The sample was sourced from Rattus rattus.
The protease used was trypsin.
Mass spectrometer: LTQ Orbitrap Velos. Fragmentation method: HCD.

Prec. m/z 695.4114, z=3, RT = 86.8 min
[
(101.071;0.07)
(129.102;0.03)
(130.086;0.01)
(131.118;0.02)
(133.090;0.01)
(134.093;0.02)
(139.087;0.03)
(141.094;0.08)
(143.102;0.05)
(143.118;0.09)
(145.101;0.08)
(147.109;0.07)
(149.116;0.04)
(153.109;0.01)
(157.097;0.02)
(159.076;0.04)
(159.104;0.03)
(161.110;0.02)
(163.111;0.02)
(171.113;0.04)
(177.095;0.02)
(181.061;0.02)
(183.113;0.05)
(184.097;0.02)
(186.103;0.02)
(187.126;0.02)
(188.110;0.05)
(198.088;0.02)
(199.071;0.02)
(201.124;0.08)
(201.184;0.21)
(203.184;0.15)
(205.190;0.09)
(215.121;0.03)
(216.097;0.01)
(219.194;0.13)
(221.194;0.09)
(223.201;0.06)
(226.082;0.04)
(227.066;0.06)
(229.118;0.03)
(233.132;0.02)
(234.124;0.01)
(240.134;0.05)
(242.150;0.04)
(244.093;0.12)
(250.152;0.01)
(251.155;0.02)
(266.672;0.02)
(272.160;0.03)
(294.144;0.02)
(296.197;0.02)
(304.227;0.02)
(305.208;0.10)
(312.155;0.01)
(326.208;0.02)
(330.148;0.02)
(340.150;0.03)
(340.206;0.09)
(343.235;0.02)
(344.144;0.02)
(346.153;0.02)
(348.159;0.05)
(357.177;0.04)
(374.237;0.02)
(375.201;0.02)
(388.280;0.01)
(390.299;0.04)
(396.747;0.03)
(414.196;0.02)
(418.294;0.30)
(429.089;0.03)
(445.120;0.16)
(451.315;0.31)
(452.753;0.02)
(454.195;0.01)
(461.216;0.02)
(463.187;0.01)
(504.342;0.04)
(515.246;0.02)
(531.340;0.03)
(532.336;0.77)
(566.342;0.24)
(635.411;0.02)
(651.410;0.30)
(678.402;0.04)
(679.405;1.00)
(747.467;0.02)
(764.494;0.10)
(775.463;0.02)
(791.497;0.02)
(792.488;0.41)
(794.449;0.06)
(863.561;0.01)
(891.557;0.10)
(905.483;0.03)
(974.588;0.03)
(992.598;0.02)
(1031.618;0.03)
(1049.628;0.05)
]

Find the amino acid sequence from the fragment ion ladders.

Precursor m/z 695.4114, charge 3+, neutral mass 2083.212 Da.

The y ladder begins at 19.018 (water plus a proton) and is read from the C-terminus:
y1 451.315: +432.297 = K(+304.21)
y2 566.342: +115.027 = D
y4 794.449: +228.107 = a gap consistent with D + L/I, or E + V, or M + P
Gap between the last y ion and the whole peptide (MH+): 1289.77 = unidentified residues

b-ion ladder, read starting at the N-terminus, from a single proton (1.007):
b1 418.294: +417.287 = L/I with the terminal +304.21
b2 532.336: +114.042 = N
b3 679.405: +147.069 = F
b4 792.488: +113.083 = L/I
b5 891.557: +99.069 = V
b6 992.598: +101.041 = T
b7 1049.628: +57.030 = G

Joining the ladders at b 1049.628 and y 794.449: 241.15 = a gap consistent with L/I + Q

What the steps support is [+304.2054]-LNFLVTG[gap 241.15][gap 228.107]DK[+304.2054]; they leave the rest open. L is written for L/I.

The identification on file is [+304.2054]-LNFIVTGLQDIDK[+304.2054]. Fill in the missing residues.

LQ accounts for the 241.15 gap (calc. 241.143).
DI accounts for the 228.107 gap (calc. 228.111).
The whole peptide comes to 2083.214 Da, against 2083.212 measured.

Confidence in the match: 0.98
Explained peaks:
- 679.405: b3
- 532.336: b2
- 792.488: b4
- 451.315: y1
- 651.410: a3
- 418.294: b1
- 566.342: y2
- 244.093: QD internal
- 891.557: b5
- 764.494: a4
- 305.208: whole tag
- 143.118: GL-CO internal
- 201.124: VT internal
- 101.071: imm(Q)
- 794.449: y4
- 1049.628: b7
- 183.113: VT-H2O internal
- 504.342: a2
- 171.113: GL internal
- 242.150: LQ internal
- 390.299: a1
- 357.177: LQD internal
- 159.076: TG internal
- 272.160: TGL internal
- 1031.618: b7-H2O
- 974.588: b6-H2O
- 905.483: y5-NH3
- 229.118: DI internal
- 775.463: b4-NH3
- 414.196: GLQD internal
- 375.201: NFI internal
- 452.753: y5-H2O++
- 992.598: b6
- 344.144: DID internal
- 863.561: a5
- 216.097: QD-CO internal